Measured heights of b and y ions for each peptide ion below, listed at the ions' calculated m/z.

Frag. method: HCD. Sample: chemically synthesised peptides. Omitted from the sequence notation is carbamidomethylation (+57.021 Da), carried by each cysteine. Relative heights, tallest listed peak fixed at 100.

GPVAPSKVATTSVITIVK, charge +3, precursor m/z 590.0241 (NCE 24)
-----
147.113 = 3 y1,
155.081 = 21 b2,
246.181 = 2 y2,
254.150 = 24 b3,
325.187 = 29 b4,
359.265 = 1 y3,
368.721 = 1 b8++,
404.240 = 3 b9++,
430.776 = 3 y8++,
454.764 = 2 b10++,
460.313 = 4 y4,
481.300 = 1 y9++,
505.287 = 2 b11++,
548.803 = 2 b12++,
573.397 = 13 y5,
630.400 = 3 y12++,
637.367 = 2 b7,
672.465 = 10 y6,
673.916 = 3 y13++,
722.443 = 100 y14++,
736.435 = 2 b8,
757.961 = 63 y15++,
759.497 = 16 y7,
807.495 = 25 y16++,
860.545 = 9 y8,
908.520 = 3 b10,
961.593 = 9 y9,
1009.568 = 1 b11,
1032.630 = 6 y10,
1131.698 = 3 y11
-----

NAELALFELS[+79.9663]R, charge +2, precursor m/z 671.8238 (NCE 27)
-----
175.119 = 29 y1,
186.087 = 81 b2,
315.130 = 77 b3,
428.214 = 41 b4,
499.251 = 41 b5,
731.312 = 62 y5,
844.396 = 51 y6,
915.434 = 100 y7,
1028.518 = 68 y8,
1157.560 = 31 y9
-----

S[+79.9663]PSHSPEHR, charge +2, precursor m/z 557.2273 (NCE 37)
-----
175.119 = 63 y1,
265.058 = 6 b2,
312.178 = 76 y2,
381.686 = 46 y6++,
425.202 = 10 y7++,
441.220 = 6 y3,
473.728 = 13 y8++,
538.273 = 100 y4,
625.305 = 95 y5,
762.364 = 71 y6,
849.396 = 17 y7
-----

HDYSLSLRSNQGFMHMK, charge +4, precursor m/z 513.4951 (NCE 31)
-----
147.113 = 26 y1,
208.110 = 4 y3++,
253.093 = 54 b2,
273.630 = 10 y4++,
278.153 = 29 y2,
347.164 = 10 y5++,
352.156 = 4 b6++,
375.675 = 10 y6++,
391.860 = 3 b10+++,
415.212 = 42 y3,
416.156 = 30 b3,
434.546 = 10 b11+++,
453.553 = 2 b12+++,
479.236 = 3 y12+++,
486.749 = 8 b8++,
503.188 = 100 b4,
530.265 = 4 b9++,
546.253 = 63 y4,
587.286 = 95 b10++,
591.942 = 7 b15+++,
616.273 = 22 b5,
618.292 = 10 y10++,
651.315 = 17 b11++,
674.834 = 22 y11++,
679.826 = 84 b12++,
693.321 = 41 y5,
703.305 = 8 b6,
718.350 = 79 y12++,
750.343 = 53 y6,
753.360 = 26 b13++,
774.892 = 10 y13++,
818.408 = 16 y14++,
818.880 = 23 b14++
-----

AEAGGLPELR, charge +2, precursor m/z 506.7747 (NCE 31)
-----
175.119 = 9 y1,
201.087 = 70 b2,
272.124 = 8 b3,
288.203 = 17 y2,
329.146 = 2 b4,
386.167 = 3 b5,
417.246 = 2 y3,
471.256 = 5 y9++,
499.251 = 2 b6,
514.298 = 84 y4,
627.382 = 7 y5,
684.404 = 18 y6,
741.425 = 53 y7,
812.462 = 100 y8,
941.505 = 1 y9
-----

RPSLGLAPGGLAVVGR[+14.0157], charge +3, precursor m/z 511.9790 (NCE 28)
-----
189.135 = 4 y1,
246.156 = 8 y2,
312.695 = 2 b6++,
345.224 = 25 y3,
348.214 = 4 b7++,
420.259 = 29 y9++,
425.251 = 3 b9++,
444.293 = 30 y4,
453.761 = 8 b10++,
455.777 = 4 y10++,
510.303 = 9 b11++,
511.299 = 7 b5,
512.319 = 100 y11++,
515.330 = 43 y5,
545.822 = 4 b12++,
595.356 = 1 b13++,
624.383 = 15 b6,
628.414 = 4 y6,
685.436 = 7 y7,
695.420 = 47 b7,
742.457 = 20 y8,
839.510 = 14 y9,
849.494 = 3 b9,
906.516 = 31 b10,
910.547 = 2 y10,
1019.600 = 8 b11,
1090.637 = 5 b12
-----

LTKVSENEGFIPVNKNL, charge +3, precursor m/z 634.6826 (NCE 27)
-----
132.102 = 26 y1,
215.139 = 7 b2,
246.145 = 7 y2,
342.706 = 55 y6++,
374.240 = 6 y3,
399.248 = 6 y7++,
479.746 = 6 b9++,
488.283 = 10 y4,
587.351 = 6 y5,
658.377 = 4 b6,
684.404 = 100 y6,
772.420 = 7 b7,
797.488 = 10 y7,
828.951 = 6 b15++,
901.463 = 4 b8,
958.484 = 5 b9,
1105.552 = 27 b10,
1218.636 = 8 b11
-----